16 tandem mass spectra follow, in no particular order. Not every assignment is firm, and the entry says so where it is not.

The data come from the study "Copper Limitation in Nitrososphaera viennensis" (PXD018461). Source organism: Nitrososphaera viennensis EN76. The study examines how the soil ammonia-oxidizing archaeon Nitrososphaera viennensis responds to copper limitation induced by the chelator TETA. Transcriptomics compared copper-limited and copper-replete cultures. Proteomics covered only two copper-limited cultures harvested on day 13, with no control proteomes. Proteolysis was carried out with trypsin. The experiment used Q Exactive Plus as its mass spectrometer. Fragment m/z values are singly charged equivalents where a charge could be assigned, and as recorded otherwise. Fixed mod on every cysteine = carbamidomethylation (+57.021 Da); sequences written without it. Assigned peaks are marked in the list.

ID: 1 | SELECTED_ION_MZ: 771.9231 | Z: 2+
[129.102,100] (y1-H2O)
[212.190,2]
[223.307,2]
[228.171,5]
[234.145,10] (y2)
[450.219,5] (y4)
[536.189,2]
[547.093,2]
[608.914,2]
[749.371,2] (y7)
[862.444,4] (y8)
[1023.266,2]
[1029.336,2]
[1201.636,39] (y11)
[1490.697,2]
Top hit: GGVKPEIIAIDSESK
Posterior probability: 90%
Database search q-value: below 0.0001 | Protein match: DUF218 domain-containing protein (NVIE_013080, A0A060HJ41) | Protein positions: 76-90 | Organism: Nitrososphaera viennensis | Measured neutral mass: 1541.832 Da

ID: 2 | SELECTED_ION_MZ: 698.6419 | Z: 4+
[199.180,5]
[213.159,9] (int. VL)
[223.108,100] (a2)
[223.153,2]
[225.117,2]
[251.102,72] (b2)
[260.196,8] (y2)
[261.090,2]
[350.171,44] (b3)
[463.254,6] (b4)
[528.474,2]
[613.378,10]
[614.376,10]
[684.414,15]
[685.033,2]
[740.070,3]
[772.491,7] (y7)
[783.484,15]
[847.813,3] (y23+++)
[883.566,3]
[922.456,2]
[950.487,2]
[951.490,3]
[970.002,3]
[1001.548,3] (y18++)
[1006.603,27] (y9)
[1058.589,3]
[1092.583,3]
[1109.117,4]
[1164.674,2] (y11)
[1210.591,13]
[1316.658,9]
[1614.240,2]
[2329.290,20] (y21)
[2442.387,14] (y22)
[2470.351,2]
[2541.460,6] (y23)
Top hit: SYVLLTIHRVENTTASPHNLATIIK
Posterior probability: 90%
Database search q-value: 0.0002 | Protein match: UDP-N-acetylglucosamine 2-epimerase (NVIE_008910, A0A060HEM0) | Protein positions: 197-221 | Organism: Nitrososphaera viennensis | Measured neutral mass: 2790.538 Da

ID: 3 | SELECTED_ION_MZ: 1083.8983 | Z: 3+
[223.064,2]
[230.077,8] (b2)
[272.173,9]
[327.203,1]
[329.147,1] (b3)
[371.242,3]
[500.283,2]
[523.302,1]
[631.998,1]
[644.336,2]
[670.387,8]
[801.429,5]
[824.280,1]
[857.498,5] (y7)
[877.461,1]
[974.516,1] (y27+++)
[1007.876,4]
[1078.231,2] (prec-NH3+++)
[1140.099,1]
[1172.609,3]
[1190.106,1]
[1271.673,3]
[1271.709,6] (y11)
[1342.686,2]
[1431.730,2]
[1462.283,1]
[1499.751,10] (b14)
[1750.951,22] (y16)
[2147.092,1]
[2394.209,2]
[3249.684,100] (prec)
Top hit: NDVPFVLAGSIRDDGPIPDVVTDVVEAQRR
Posterior probability: 60%
Alternative assignments: anything else 40%
Measured neutral mass: 3248.673 Da

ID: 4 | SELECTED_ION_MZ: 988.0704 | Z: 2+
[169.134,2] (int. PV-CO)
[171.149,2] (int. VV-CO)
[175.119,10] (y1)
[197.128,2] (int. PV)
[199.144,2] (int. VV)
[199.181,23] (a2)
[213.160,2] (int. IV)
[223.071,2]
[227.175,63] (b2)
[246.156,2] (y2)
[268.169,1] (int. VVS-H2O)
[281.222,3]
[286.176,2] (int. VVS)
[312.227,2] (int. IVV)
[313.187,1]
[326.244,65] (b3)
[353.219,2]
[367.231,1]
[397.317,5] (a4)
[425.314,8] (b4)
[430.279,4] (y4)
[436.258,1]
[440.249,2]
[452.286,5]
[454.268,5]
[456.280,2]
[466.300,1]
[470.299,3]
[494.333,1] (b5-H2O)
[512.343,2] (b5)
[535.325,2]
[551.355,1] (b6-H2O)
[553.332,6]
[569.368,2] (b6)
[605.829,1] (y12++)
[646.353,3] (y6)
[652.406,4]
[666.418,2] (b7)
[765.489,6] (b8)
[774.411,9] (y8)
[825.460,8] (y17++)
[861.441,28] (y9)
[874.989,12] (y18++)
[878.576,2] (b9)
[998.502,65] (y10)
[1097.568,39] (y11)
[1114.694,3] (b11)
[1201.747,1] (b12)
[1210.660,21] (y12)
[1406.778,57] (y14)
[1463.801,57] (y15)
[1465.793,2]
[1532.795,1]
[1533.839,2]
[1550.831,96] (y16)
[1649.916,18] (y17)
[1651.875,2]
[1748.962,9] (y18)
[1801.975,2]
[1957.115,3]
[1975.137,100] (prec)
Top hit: IIVVSGPVLVHSGASEALAR
Posterior probability: 99%
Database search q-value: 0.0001 | Protein match: Ornithine cyclodeaminase (NVIE_014030, A0A060HJE4) | Protein positions: 207-226 | Organism: Nitrososphaera viennensis | Measured neutral mass: 1974.126 Da

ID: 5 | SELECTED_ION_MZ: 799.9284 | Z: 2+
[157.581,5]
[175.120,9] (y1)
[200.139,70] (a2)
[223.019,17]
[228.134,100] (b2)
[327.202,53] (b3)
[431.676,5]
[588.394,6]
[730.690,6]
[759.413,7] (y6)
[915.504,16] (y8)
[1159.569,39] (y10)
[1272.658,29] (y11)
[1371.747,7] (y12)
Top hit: NIVIEDGVNENKVR
Posterior probability: 90%
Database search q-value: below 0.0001 | Protein match: Uncharacterized protein (NVIE_000760, A0A060HBV5) | Protein positions: 100-113 | Organism: Nitrososphaera viennensis | Measured neutral mass: 1597.842 Da

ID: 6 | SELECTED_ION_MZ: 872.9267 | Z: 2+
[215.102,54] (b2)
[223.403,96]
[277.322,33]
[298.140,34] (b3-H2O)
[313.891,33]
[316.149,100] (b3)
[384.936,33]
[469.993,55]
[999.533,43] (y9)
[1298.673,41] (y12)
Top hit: VDTMGELFDLATAFSK
Posterior probability: 90%
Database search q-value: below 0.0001 | Protein match: Acetyl-CoA synthetase (ADP-forming) (NVIE_024650, A0A060HJJ1) | Protein positions: 279-294 | Organism: Nitrososphaera viennensis | Measured neutral mass: 1743.839 Da

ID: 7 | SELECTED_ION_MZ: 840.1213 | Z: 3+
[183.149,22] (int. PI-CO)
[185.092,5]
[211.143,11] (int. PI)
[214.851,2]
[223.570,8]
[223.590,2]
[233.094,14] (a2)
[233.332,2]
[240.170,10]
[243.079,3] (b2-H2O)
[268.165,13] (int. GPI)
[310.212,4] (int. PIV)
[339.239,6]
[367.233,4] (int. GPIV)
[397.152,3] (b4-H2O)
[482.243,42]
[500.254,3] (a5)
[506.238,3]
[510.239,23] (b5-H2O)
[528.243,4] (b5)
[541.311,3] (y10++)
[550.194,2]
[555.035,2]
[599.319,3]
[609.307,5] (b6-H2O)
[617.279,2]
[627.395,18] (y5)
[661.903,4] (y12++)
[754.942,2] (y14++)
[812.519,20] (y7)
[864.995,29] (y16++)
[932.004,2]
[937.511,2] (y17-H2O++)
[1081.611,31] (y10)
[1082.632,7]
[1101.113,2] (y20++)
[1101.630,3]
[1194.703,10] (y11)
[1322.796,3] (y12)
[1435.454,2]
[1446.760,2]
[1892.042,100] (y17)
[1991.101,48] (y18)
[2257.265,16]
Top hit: EMGPIVYGYSVKIGPDGKPQVRK
Posterior probability: 90%
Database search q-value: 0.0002 | Protein match: Heat shock protein Hsp20 (hsp20-4, A0A060HNB5) | Protein positions: 60-82 | Organism: Nitrososphaera viennensis | Measured neutral mass: 2517.342 Da

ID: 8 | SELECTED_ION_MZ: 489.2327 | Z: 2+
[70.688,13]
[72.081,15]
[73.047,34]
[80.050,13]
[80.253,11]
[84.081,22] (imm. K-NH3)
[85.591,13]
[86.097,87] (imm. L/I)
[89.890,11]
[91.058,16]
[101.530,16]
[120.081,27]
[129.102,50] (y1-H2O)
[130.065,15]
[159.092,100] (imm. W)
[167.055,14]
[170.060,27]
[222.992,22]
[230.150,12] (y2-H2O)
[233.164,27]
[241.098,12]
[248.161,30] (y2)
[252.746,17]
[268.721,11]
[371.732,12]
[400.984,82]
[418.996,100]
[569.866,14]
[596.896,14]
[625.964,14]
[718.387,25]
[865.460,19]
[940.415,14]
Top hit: WADLEDTK
Posterior probability: 60%
Alternative assignments: anything else 40%
Measured neutral mass: 976.451 Da

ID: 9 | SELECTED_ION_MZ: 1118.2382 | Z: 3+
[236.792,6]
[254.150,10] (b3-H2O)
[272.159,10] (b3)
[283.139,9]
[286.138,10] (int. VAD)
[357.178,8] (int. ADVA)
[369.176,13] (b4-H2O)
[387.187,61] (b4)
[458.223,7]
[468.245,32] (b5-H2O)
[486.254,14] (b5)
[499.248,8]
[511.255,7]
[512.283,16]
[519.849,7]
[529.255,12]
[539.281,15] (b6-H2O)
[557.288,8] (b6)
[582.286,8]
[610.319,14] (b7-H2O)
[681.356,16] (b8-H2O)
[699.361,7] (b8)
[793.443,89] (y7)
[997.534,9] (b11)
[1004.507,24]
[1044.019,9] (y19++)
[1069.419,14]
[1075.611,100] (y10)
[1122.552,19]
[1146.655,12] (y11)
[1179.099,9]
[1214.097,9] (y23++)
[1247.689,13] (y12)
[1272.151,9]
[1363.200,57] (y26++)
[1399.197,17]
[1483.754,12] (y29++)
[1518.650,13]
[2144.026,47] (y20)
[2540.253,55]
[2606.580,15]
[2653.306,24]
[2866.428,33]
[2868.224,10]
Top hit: TVADVAAALNAIVGQDENDHTTAPGKPSYLVSK
Posterior probability: 90%
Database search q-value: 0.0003 | Protein match: Glutamyl-tRNA(Gln) amidotransferase subunit A (gatA, A0A060HQ21) | Protein positions: 218-250 | Organism: Nitrososphaera viennensis | Measured neutral mass: 3351.693 Da

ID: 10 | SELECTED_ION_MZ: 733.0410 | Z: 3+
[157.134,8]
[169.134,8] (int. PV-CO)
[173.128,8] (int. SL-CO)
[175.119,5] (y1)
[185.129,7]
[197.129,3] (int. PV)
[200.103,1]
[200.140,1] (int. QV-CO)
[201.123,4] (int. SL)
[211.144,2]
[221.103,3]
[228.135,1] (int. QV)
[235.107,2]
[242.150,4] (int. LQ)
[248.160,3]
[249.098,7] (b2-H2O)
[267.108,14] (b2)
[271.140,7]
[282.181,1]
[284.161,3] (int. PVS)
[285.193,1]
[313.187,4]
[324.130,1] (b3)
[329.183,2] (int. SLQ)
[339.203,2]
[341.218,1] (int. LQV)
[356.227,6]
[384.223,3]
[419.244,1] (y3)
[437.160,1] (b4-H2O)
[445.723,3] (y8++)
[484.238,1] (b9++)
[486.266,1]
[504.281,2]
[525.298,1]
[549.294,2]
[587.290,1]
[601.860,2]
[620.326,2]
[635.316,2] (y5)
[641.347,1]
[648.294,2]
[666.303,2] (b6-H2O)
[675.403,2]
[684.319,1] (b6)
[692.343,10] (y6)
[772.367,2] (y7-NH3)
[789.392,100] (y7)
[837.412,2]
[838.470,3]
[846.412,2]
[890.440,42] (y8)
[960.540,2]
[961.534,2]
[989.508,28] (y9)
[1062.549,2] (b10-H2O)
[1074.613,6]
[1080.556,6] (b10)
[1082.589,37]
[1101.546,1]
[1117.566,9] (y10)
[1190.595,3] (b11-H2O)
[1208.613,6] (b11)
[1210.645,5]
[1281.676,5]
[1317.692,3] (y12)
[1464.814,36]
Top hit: EHGMKTPVSLQVTPGSEMIR
Posterior probability: 99%
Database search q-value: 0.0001 | Protein match: Aconitate hydratase (aco, A0A060HP07) | Protein positions: 387-406 | Organism: Nitrososphaera viennensis | Measured neutral mass: 2196.101 Da

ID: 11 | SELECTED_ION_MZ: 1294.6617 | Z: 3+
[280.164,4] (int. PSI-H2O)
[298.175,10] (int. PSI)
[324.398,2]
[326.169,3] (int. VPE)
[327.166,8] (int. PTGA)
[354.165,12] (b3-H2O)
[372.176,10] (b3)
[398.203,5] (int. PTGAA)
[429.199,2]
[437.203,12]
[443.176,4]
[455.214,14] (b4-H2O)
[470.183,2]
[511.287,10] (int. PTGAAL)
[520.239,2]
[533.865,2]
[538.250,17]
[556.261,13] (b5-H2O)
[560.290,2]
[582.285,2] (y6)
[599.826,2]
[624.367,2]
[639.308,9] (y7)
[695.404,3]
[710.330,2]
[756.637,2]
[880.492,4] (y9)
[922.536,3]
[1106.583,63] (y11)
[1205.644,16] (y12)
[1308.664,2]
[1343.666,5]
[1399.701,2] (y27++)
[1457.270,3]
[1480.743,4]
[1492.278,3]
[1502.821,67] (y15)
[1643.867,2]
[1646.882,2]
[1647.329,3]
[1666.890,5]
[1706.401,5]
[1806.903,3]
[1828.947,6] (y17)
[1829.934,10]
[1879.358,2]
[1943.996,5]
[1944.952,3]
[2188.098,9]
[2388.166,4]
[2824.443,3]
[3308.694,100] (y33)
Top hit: EELTTPTGAALLANLAEGSVDYYPSIVPEKIGYGAGSK
Posterior probability: 90%
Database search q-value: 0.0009 | Protein match: Nickel pincer cofactor biosynthesis protein LarC (NVIE_013770, A0A060HR12) | Protein positions: 202-239 | Organism: Nitrososphaera viennensis | Measured neutral mass: 3880.963 Da

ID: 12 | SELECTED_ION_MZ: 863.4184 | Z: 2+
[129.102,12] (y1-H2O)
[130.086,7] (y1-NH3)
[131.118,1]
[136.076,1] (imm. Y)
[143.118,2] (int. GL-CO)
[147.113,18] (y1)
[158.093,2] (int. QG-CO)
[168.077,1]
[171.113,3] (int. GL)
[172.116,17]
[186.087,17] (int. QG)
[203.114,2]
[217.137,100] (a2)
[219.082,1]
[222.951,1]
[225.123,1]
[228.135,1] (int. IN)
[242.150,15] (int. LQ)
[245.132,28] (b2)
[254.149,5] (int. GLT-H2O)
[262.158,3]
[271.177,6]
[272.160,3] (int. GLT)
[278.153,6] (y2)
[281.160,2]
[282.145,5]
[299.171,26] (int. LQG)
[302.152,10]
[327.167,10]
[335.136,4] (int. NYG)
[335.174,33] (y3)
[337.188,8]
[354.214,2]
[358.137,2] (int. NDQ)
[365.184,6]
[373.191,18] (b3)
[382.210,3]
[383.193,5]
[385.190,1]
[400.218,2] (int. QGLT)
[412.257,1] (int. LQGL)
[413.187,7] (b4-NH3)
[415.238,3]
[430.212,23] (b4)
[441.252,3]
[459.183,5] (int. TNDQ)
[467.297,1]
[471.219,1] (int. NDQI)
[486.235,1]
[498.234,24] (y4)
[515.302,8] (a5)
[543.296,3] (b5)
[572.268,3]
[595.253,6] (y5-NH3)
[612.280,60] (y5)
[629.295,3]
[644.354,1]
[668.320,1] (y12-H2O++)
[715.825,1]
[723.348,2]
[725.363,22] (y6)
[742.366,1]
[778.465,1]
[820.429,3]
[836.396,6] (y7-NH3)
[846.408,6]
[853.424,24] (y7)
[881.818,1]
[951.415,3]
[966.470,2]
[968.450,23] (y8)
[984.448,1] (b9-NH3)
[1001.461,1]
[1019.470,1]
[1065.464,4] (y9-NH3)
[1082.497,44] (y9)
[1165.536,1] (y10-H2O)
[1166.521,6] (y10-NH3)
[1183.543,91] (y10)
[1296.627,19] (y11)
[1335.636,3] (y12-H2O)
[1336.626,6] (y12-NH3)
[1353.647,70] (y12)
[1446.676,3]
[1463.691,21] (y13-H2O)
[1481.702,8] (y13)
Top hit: MLQGLTNDQINYGMK
Posterior probability: 99%
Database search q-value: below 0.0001 | Protein match: Putative digeranylgeranylglycerophospholipid reductase (NVIE_012510, A0A060HFV5) | Protein positions: 386-400 | Organism: Nitrososphaera viennensis | Measured neutral mass: 1724.822 Da

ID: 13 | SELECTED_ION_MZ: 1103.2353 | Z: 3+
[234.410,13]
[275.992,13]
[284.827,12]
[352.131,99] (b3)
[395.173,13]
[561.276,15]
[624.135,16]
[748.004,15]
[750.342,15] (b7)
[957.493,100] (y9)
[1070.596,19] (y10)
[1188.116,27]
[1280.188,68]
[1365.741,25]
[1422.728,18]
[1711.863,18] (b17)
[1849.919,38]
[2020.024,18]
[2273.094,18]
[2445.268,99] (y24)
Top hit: MGYIDGLLAGNAIAVHDVENALLGTSLGMHVR
Posterior probability: 60%
Alternative assignments: anything else 40%
Measured neutral mass: 3306.684 Da

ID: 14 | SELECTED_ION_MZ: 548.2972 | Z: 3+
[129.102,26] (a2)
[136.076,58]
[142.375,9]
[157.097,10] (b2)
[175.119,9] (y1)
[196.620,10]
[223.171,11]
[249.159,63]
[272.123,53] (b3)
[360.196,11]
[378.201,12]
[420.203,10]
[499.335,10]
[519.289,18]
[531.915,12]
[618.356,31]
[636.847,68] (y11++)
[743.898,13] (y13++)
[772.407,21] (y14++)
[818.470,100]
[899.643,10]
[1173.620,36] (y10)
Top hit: VGDVVELDDRTGIVR
Posterior probability: 90%
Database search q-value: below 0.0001 | Protein match: Peptidyl-prolyl cis-trans isomerase (NVIE_012080, A0A060HPH9) | Protein positions: 99-113 | Organism: Nitrososphaera viennensis | Measured neutral mass: 1641.870 Da

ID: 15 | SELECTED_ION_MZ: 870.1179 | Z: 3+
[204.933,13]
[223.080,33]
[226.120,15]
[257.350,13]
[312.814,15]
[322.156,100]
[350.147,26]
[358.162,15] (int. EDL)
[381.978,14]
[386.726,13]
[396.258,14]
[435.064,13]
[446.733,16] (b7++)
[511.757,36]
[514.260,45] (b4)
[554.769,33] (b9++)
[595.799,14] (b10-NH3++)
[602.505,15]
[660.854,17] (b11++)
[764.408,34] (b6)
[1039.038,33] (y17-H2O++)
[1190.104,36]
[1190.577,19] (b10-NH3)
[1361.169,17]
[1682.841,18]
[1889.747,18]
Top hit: IREDLHQESVLITWHYVEEVL
Posterior probability: 90%
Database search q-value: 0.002 | Protein match: DUF3574 domain-containing protein (NVIE_019860, A0A060HSV6) | Protein positions: 94-114 | Organism: Nitrososphaera viennensis | Measured neutral mass: 2607.332 Da

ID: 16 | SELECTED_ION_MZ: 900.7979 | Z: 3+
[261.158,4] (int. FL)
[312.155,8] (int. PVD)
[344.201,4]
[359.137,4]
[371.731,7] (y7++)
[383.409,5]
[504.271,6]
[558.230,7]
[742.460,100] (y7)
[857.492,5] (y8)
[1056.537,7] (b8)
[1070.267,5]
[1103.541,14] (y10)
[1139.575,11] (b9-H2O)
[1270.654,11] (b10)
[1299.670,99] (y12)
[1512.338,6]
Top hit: IDKFLEYFTIMPVDMDPSGVVRK
Posterior probability: 90%
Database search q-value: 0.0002 | Protein match: DUF1512 domain-containing protein (NVIE_007830, A0A060HP75) | Protein positions: 103-125 | Organism: Nitrososphaera viennensis | Measured neutral mass: 2699.372 Da